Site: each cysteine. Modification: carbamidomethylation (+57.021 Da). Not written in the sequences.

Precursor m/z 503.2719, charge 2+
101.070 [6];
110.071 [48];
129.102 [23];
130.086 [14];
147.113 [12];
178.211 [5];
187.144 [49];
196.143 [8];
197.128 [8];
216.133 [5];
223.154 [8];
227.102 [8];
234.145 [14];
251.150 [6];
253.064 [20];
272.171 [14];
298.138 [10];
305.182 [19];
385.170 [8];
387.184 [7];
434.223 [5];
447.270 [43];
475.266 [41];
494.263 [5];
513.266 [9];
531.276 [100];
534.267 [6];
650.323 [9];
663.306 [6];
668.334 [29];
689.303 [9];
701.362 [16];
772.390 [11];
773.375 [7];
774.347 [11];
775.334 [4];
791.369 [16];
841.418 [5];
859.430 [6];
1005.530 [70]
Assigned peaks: 147.113 y1, 234.145 y2, 305.182 y3, 434.223 y4, 531.276 y5, 668.334 y6, 475.266 b4, 701.362 b6, 772.390 b7, 859.430 b8, 129.102 y1-H2O, 130.086 y1-NH3, 216.133 y2-H2O, 513.266 y5-H2O, 650.323 y6-H2O, 841.418 b8-H2O, 197.128 a2, 447.270 a4, 494.263 precursor-H2O^2, 1005.530 precursor, 223.154 internal LH-CO, 227.102 internal PE, 251.150 internal LH, 298.138 internal PEA, 385.170 internal PEAS, 101.070 imm(Q), 110.071 imm(H)
Likeliest peptide: [-17.0265]-QILHPEASK
Confidence in the match: almost certain
Lower-ranked matches: none
Monoisotopic mass: 1004.5291 Da | Precursor mass error: +0.2 ppm | Explained intensity: 77% | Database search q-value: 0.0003 | Observed mass: 1004.529 Da | Stretches of unproven order: Q1-L3

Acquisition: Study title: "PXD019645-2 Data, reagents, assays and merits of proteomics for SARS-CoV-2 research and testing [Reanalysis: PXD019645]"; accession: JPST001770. Protein cleavage by trypsin. Instrument | Orbitrap Fusion Lumos.